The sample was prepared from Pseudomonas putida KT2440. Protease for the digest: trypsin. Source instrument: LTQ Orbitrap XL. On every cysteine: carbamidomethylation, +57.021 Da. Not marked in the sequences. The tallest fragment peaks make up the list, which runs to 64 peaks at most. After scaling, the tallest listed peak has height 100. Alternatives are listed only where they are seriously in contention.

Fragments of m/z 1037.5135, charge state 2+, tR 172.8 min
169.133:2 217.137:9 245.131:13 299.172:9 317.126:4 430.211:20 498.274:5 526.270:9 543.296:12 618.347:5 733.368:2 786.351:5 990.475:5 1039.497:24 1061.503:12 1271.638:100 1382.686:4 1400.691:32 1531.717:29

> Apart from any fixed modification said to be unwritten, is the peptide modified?
None.

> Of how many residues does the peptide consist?
The peptide has 18 residues.

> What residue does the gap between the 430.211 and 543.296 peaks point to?
A residue mass of 113.084, that of leucine or isoleucine (L/I), matches the observed gap of 113.085.

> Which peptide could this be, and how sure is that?
LMANLMEPIAEQDTQIEK [99%]

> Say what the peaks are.
1271.638 (y11), 1400.691 (y12), 1531.717 (y13), 430.211 (b4), 245.131 (b2), 1061.503 (y9), 543.296 (b5), 526.270 (b5-NH3), 217.137 (a2), 299.172 (ANL internal), 786.351 (b7-NH3), 990.475 (y8), 618.347 (y5), 317.126 (MAN internal), 1382.686 (y12-H2O), 733.368 (y6)